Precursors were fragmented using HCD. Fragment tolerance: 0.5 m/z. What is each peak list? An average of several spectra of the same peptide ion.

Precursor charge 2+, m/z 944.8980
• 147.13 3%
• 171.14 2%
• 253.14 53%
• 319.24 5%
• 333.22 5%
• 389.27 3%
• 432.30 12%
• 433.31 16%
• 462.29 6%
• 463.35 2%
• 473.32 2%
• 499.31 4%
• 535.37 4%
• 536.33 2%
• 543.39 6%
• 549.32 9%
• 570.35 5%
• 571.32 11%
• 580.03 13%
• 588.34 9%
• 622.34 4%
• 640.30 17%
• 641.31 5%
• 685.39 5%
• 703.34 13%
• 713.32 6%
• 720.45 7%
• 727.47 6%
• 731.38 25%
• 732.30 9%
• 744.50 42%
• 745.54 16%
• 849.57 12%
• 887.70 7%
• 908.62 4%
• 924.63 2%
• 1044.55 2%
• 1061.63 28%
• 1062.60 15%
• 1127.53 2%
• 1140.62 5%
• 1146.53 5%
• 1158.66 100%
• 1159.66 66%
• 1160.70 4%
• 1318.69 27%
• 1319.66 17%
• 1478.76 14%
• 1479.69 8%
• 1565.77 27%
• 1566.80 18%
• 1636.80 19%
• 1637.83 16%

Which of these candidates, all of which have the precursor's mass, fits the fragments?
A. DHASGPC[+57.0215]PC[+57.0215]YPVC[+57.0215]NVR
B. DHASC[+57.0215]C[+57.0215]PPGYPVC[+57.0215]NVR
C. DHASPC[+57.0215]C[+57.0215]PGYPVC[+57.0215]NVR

B (DHASC[+57.0215]C[+57.0215]PPGYPVC[+57.0215]NVR).

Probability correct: 99%
Peak identities:
| m/z | ion |
|---|---|
| 744.50 | y6 |
| 1061.63 | y9 |
| 1158.66 | y10 |
| 580.03 | y10^2+ |
| 1318.69 | y11 |
| 1478.76 | y12 |
| 1565.77 | y13 |
| 1636.80 | y14 |
| 887.70 | y15^2+ |
| 253.14 | b2 |
| 571.32 | b5 |
| 731.38 | b6 |
| 727.47 | y6-NH3 |
| 1044.55 | y9-NH3 |
| 1140.62 | y10-H2O |
| 713.32 | b6-H2O |
| 1127.53 | b10-H2O |
| 543.39 | a5 |
| 703.34 | a6 |
| 732.30 | b6 isotope |
| 745.54 | y6 isotope |
| 1062.60 | y9 isotope |
| 1159.66 | y10 isotope |
| 1319.66 | y11 isotope |
| 1479.69 | y12 isotope |
| 1566.80 | y13 isotope |
| 1637.83 | y14 isotope |